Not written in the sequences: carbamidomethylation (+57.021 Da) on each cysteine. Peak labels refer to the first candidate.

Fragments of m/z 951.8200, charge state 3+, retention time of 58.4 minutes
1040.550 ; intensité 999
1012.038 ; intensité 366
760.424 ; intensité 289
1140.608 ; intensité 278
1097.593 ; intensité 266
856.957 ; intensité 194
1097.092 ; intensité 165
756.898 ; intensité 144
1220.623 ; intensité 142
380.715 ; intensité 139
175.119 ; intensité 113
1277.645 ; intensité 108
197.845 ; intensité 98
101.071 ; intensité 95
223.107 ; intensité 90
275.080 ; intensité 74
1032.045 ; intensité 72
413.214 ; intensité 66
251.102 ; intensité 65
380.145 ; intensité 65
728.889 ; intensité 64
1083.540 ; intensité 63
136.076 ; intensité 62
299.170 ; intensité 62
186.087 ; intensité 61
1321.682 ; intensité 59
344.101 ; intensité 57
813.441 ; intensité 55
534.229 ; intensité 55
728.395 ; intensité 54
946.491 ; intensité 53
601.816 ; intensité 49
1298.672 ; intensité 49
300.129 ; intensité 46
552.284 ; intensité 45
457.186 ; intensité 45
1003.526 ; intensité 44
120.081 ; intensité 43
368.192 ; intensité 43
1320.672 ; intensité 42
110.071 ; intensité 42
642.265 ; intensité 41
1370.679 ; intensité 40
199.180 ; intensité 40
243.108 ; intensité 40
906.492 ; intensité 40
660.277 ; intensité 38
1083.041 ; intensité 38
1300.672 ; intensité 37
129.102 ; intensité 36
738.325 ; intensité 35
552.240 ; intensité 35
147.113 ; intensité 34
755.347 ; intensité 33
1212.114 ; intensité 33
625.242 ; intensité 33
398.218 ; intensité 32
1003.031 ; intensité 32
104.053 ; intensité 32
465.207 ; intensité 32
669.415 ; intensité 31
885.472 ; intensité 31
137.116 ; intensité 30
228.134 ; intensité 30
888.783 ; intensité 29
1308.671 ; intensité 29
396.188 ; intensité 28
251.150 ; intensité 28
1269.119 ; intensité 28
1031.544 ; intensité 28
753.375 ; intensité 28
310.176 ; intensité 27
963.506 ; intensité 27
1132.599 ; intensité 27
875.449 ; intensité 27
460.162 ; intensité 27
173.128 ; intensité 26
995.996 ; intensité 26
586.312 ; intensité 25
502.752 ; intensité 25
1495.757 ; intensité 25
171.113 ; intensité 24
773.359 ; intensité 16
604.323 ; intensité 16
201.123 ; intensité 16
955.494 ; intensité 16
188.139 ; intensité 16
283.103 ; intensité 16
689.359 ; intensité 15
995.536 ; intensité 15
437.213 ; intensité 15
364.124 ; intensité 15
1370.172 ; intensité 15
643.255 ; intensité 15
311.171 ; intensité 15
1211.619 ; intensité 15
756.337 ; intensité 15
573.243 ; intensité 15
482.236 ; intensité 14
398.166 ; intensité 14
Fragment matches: y1 +R at 175.12 | y6 at 760.42 | y6^2+ at 380.72 | y7 +D at 875.45 | y8^2+ +E at 502.75 | y9^2+ +V at 552.28 | y10^2+ +V at 601.82 | y13^2+ +PGV at 728.40 | y14^2+ +G at 756.90 | y15^2+ +L at 813.44 | y16^2+ +S at 856.96 | y17^2+ +V at 906.49 | y18^2+ +N at 963.51 | y19^2+ +P at 1012.04 | y20^2+ +G at 1040.55 | y21^2+ +I at 1097.09 | y22^2+ +S at 1140.61 | y23^2+ +C at 1220.62 | y24^2+ +N at 1277.65 | y26^2+ +GQ at 1370.17 | b2 +IG at 171.11 | b3 +Q at 299.17 | b4 +N at 413.21 | b5 +C at 573.24 | b6 +S at 660.28 | b7 +I at 773.36 | y14-NH3 at 1495.76 | y19-H2O^2+ at 1003.03 | y19-NH3^2+ at 1003.53 | y20-H2O^2+ at 1031.54 | y20-NH3^2+ at 1032.05 | y23-H2O^2+ at 1211.62 | y23-NH3^2+ at 1212.11 | b4-NH3 at 396.19 | b6-H2O at 642.27 | b6-NH3 at 643.26 | b7-H2O at 755.35 | b7-NH3 at 756.34 | internal SI-CO at 173.13 | internal GQ at 186.09 | internal SI at 201.12 | internal QN at 243.11 | internal NC at 275.08 | internal GQN at 300.13 | internal PNV at 311.17 | internal GPNV at 368.19 | internal GQNC at 460.16 | Q immonium at 101.07 | y21^2+ isotope at 1097.59 | y26^2+ isotope at 1370.68
Proposed sequence: IGQNCSIGPNVSLGPGVVVEDGVCIRR at M+1
Estimated probability: 0.90
Mods: only the fixed ones; Formula: C119H202N38O39S2; Calculated mass: 2851.4433 Da; Share of listed intensity explained: 71%; Source protein: Mannose-1-phosphate guanylyltransferase catalytic subunit beta (GMPPB, Q9Y5P6); Residues: 262-288; Taxon: Homo sapiens; Measured neutral mass: 2852.438 Da (M+1 peak)

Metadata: The sample is from Homo sapiens. Sample details: strain: HEK293; material: cells; extract: total proteome; method: SILAC labelling; fraction: 06. Proteins were cut into peptides with trypsin. Fragmentation used: HCD.